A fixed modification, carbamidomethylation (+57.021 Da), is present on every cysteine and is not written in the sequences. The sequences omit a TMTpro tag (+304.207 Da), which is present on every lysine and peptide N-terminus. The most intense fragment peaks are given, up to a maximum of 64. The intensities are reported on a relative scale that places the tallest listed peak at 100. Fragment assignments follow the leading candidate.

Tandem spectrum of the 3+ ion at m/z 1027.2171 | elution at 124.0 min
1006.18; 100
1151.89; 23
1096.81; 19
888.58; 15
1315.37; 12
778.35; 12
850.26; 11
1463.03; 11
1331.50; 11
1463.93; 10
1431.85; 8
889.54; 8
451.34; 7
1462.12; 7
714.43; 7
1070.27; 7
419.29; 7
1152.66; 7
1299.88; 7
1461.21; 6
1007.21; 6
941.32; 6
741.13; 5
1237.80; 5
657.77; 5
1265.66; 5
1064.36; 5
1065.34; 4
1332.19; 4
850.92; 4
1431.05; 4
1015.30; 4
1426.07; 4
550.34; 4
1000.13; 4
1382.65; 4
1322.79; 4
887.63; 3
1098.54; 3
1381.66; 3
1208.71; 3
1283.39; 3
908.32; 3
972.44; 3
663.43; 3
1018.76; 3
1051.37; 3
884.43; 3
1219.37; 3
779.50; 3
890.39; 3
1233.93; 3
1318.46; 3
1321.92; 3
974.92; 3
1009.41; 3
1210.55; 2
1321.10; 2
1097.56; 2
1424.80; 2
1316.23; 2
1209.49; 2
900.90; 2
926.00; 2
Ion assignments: y1 +K at 451.34, y2 +V at 550.34, y5 +PQL at 888.58, y9++ at 850.26, y13++ at 1070.27, y14++ +Y at 1151.89, y17++ +PM[+15.9949]D at 1331.50, b1 +N at 419.29, b4 +PM[+15.9949]D at 778.35, b9 at 1381.66, b13++ at 1096.81, b16++ +PQL at 1265.66, b17++ +V at 1315.37, y7-H2O at 1463.03, b4 isotope at 779.50, y5 isotope at 889.54
Match: NPM[+15.9949]DYPVEDAFCKPQLVK
Reliability: 0.99
Not ruled out: none close
Modifications: oxidation on M3 | Formula: C120[13C]21H222N26[15N]6O39S2 | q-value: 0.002 | From protein: Retinoic acid-induced protein 3 (GPRC5A, Q8NFJ5) | Location: 273-290 | Stretches of unproven order: P2-D4, P6-D9, A10-K13, P14-L16

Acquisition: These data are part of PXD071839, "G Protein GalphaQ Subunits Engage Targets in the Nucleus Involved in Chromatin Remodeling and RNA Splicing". The sample is from Homo sapiens. Sample details: strain: HEK293A; material: cells; extract: streptavidin pulldown of biotinylated proteins; multiplexed conditions: Galphaq(Q209L)-TurboID, Galphaq(wild type)-TurboID, TurboID-CaaX control. Peptides were produced with trypsin as the protease. Spectra from Orbitrap Fusion, fragmentation method CID. Fragments were measured at unit resolution, so match them within 0.5 m/z.